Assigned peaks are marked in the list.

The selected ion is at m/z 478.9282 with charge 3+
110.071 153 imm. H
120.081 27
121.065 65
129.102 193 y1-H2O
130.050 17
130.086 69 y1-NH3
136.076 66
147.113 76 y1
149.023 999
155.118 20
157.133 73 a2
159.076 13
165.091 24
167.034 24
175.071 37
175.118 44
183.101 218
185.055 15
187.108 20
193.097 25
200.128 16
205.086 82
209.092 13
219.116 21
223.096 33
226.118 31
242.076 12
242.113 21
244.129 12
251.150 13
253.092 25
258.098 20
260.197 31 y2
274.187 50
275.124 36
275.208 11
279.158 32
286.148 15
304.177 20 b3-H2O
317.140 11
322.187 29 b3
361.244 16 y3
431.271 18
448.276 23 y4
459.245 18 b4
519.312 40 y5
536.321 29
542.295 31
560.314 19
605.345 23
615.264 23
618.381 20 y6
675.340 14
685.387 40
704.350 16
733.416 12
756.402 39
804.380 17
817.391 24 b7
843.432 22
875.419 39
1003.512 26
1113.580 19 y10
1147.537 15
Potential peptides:
* ALHHDKDVASTLK	almost certain, 99%
PTMs: none; Calculated mass: 1433.7627 Da; Precursor error: +0.1 ppm; Matched intensity: 25%; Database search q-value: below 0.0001; Protein: Dynein light chain (c3412_g1_i1, A0A146MGF5); Protein's organism: Schistosoma mansoni

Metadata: organism=Schistosoma mansoni. Sample conditions: material: male posterior third (back end); time: adult, 45 days after mouse infection; sex: male. Proteins were digested with trypsin.